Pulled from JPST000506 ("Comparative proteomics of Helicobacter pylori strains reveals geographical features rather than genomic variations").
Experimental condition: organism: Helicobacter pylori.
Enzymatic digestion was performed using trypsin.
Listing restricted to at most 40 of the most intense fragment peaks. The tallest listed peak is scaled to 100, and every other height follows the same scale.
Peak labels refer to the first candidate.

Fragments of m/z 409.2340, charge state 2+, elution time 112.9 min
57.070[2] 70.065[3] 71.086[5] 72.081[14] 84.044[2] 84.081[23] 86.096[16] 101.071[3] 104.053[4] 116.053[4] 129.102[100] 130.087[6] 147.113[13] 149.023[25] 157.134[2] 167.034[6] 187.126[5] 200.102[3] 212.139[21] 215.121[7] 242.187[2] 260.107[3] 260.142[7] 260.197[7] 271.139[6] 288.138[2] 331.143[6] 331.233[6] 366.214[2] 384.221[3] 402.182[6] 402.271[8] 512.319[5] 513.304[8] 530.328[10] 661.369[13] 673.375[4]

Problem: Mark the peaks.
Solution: 147.113 -> y1 +K, 260.197 -> y2 +L, 331.233 -> y3 +A, 402.271 -> y4 +A, 530.328 -> y5 +Q, 661.369 -> y6 +M, 288.138 -> b2 +[Carbamidomethyl]-VM, 130.087 -> y1-NH3, 242.187 -> y2-H2O, 513.304 -> y5-NH3, 129.102 -> a1, 260.142 -> a2, 200.102 -> int. QA, 260.107 -> int. MQ, 271.139 -> int. QAA, 331.143 -> int. MQA, 384.221 -> int. QAAL, 402.182 -> int. MQAA, 72.081 -> immonium V, 84.044 -> immonium Q-NH3, 84.081 -> immonium K-NH3, 86.096 -> immonium L/I, 101.071 -> immonium Q, 104.053 -> immonium M

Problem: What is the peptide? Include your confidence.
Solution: [Carbamidomethyl]-VMQAALK - 0.85

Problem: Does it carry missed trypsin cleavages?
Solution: No site was missed.

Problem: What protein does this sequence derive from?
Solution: Small ribosomal subunit protein uS3 (rpsC, P56010, Helicobacter pylori), residues 137 to 143.

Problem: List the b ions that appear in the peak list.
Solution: b2.

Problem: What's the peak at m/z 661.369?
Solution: Assignment for m/z 661.369: y6, i.e. the last 6 residues (MQAALK), charge 1+.